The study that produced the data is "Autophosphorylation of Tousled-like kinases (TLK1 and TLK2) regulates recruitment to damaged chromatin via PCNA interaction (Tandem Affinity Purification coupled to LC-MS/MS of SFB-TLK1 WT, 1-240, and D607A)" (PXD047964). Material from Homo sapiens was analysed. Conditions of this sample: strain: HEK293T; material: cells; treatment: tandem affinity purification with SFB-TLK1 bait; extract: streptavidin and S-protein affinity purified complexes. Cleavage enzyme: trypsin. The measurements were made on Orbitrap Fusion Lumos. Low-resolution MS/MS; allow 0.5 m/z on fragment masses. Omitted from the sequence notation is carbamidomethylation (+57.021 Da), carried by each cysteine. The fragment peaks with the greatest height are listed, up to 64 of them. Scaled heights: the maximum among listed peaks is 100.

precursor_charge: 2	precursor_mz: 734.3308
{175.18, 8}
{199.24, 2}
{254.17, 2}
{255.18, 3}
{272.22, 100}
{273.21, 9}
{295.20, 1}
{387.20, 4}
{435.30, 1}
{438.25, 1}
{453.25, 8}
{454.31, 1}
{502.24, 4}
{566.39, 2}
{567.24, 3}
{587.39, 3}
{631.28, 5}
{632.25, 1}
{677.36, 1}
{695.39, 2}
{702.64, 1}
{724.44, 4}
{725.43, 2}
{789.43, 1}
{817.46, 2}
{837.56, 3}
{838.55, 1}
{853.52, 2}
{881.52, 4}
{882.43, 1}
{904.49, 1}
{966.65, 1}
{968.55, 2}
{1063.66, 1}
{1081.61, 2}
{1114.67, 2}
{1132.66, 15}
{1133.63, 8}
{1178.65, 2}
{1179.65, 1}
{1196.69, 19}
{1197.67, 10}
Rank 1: EGAM[Oxidation]D[Dehydrated]ELHSLDPR
Match probability: 60%
Other contenders: E[Dehydrated]GAM[Oxidation]DELHSLDPR, 20%
Same sequence; the site is what is uncertain.
Observed mass: 1466.647 Da
Marked peaks (best match):
* 272.22 = y(2)
* 1196.69 = b(11)
* 1197.67 = b(11) isotope
* 175.18 = y(1)
* 631.28 = b(6)
* 881.52 = b(8)
* 724.44 = y(6)
* 502.24 = b(5)
* 255.18 = y(2)-NH3
* 587.39 = y(5)
* 837.56 = y(7)
* 1178.65 = b(11)-H2O
* 968.55 = b(9)
* 725.43 = y(6) isotope
* 882.43 = b(8) isotope
* 838.55 = y(7) isotope
* 1179.65 = b(11)-H2O isotope
* 632.25 = b(6) isotope